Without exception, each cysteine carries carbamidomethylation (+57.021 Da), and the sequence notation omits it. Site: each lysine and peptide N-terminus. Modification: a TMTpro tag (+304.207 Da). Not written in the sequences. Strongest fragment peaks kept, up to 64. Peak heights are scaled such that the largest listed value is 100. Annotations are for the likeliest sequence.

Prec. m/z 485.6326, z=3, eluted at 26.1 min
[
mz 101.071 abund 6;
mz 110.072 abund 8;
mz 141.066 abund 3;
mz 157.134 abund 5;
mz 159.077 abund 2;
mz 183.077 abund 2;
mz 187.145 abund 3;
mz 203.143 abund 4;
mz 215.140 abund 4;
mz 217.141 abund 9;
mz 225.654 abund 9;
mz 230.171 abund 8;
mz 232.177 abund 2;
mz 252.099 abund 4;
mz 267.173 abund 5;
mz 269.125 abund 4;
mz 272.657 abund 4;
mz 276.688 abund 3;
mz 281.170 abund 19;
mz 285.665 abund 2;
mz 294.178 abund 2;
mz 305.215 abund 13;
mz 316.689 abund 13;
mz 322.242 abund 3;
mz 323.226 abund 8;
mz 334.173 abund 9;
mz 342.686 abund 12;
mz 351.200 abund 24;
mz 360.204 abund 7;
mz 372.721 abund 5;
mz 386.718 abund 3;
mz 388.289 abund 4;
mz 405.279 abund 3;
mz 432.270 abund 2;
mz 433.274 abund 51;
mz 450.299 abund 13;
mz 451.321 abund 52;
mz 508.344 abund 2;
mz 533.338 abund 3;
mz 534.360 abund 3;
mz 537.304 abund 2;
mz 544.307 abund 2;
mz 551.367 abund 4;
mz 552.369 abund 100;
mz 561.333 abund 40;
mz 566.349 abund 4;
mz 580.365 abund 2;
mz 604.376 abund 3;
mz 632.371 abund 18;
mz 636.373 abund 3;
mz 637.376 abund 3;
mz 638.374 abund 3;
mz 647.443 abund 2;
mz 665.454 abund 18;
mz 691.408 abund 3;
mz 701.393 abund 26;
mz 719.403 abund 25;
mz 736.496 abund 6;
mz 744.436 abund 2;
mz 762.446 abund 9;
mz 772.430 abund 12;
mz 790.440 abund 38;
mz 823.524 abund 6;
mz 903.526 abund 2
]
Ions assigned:
y1 +K 451.321
y2 +T 552.369
y2^2 276.688
y3 +I 665.454
y4 +A 736.496
y5 +S 823.524
b1 +Q 433.274
b2 +Q 561.333
b3 +A 632.371
b4 +S 719.403
b5 +A 790.440
b6 +I 903.526
y2-H2O 534.360
y3-H2O 647.443
b2-NH3 544.307
b4-H2O 701.393
b5-H2O 772.430
a1 405.279
a2 533.338
a3 604.376
a4 691.408
a5 762.446
internal-AS-H2O 141.066
internal-AS 159.077
internal-IT-CO 187.145
internal-IT 215.140
immonium Q 101.071
tag ion 305.215
Plausible peptides:
#1 QQASAITK (99%)
PTMs: only the fixed ones; Chemical formula: C51[13C]14H113N13[15N]4O19; Monoisotopic mass: 1453.8750 Da; Bonds covered: 7 of 7; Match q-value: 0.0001; Source protein: Myozenin-2 (Myoz2, Q9JJW5); Residues: 13-20; Protein's organism: Mus musculus; Precursor neutral mass: 1453.876 Da

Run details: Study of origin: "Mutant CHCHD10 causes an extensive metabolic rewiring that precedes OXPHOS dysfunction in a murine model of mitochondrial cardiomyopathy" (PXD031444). The specimen is from Mus musculus. Sample details: material: heart. Enzyme used for proteolysis: trypsin. Spectra from Orbitrap Fusion Lumos, fragmentation method HCD.